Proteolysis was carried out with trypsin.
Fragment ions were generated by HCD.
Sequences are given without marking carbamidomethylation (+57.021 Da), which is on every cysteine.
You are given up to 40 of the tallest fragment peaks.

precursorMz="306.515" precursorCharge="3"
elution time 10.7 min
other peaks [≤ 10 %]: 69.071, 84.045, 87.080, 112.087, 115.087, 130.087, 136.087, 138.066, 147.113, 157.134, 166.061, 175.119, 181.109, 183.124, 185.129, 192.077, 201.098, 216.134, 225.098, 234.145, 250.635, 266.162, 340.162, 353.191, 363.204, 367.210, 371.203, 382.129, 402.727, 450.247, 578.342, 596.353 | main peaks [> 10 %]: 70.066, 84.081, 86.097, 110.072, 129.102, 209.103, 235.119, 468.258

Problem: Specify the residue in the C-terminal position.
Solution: K = lysine.

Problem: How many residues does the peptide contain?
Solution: 8 residues.

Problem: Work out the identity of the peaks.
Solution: y1 = 147.11 | y2 = 234.15 | y3 = 371.20 | y4 = 468.26 | y5 = 596.35 | y6^2 = 367.21 | y7^2 = 402.73 | b2 = 185.13 | y1-H2O = 129.10 | y1-NH3 = 130.09 | y2-H2O = 216.13 | y3-H2O = 353.19 | y4-H2O = 450.25 | y5-H2O = 578.34 | a2 = 157.13 | AH-CO internal = 181.11 | AH internal = 209.10 | HS internal = 225.10 | PH internal = 235.12 | HK internal = 266.16 | imm P = 70.07 | imm K-NH3 = 84.08 | imm L/I = 86.10 | imm H = 110.07

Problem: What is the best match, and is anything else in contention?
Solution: IAHKPHSK
P(correct): 0.99
Lower-ranked matches: none in contention

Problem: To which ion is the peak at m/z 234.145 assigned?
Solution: Peak m/z 234.145 -> y2: the last 2 residues (SK), charge 1+.